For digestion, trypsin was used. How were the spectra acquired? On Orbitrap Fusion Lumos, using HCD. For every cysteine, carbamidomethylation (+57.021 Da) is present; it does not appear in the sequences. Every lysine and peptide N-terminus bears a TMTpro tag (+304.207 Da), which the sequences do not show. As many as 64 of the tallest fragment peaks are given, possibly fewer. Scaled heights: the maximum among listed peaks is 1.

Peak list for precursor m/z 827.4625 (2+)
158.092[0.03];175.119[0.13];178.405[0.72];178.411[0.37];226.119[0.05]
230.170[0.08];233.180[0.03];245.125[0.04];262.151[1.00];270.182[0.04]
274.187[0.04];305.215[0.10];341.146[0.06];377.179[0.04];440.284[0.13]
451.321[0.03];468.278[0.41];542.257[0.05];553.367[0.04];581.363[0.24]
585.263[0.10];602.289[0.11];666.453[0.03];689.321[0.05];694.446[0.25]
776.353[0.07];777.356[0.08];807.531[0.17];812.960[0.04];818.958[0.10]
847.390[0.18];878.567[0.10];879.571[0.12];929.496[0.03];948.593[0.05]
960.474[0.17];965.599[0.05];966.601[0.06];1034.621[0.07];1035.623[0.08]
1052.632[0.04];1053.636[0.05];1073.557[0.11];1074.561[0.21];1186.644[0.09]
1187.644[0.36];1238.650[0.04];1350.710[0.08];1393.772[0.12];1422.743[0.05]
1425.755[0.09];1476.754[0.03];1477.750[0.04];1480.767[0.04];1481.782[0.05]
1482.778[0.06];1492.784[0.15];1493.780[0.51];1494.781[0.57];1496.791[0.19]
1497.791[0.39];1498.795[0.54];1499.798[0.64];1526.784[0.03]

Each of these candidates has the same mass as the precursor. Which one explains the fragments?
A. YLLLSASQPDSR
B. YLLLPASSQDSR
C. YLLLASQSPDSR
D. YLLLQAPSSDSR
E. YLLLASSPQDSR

It is E, YLLLASSPQDSR.

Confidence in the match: confident
Ion assignments: 158.09 y1-NH3; 175.12 y1; 245.13 y2-NH3; 262.15 y2; 305.22 intact tag; 341.15 internal PQD; 377.18 y3; 440.28 a1; 468.28 b1; 553.37 a2; 581.36 b2; 585.26 y5-NH3; 602.29 y5; 666.45 a3; 689.32 y6; 694.45 b3; 776.35 y7; 807.53 b4; 847.39 y8; 878.57 b5; 960.47 y9; 965.60 b6; 1034.62 b7-H2O; 1035.62 b7-H2O 13C; 1052.63 b7; 1053.64 b7 13C; 1073.56 y10; 1186.64 y11